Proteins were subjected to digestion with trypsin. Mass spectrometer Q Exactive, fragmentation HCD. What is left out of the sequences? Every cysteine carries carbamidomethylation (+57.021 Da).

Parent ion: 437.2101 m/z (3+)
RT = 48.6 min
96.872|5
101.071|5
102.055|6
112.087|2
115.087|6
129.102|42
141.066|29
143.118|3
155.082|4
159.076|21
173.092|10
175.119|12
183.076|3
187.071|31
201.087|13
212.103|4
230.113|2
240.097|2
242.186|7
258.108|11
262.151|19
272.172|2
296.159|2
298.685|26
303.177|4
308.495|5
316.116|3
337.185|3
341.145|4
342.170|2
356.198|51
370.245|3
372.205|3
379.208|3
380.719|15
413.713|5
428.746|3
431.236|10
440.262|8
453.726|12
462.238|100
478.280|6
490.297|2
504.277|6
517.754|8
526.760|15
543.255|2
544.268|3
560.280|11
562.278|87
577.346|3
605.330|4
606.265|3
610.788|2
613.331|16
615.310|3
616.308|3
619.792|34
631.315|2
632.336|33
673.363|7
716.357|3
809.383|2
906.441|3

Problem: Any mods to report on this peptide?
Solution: No.

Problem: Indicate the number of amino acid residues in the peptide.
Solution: Residues: 12.

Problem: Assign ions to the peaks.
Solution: 102.055 = imm. E, 112.087 = imm. R-NH3, 159.076 = a2, 173.092 = internal AE-CO, 175.119 = y1, 183.076 = internal AE-H2O, 187.071 = b2, 201.087 = internal AE, 230.113 = a3, 240.097 = b3-H2O, 258.108 = b3, 272.172 = y2, 298.685 = y5 2+, 316.116 = internal DAE, 356.198 = y6 2+, 413.713 = y7 2+, 440.262 = y4, 453.726 = y8-NH3 2+, 462.238 = y8 2+, 517.754 = y9-H2O 2+, 526.760 = y9 2+, 562.278 = y10 2+, 610.788 = y11-H2O 2+, 619.792 = y11 2+, 809.383 = y7-NH3, 906.441 = y8-NH3

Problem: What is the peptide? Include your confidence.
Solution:
  ADAEPDDRPAPR - confident

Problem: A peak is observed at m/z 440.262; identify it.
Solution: m/z 440.262, ion y4, the last 4 residues (PAPR), charge 1+.

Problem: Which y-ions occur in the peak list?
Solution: y1, y2, y4, y5, y6, y7, y8, y9, y10 and y11.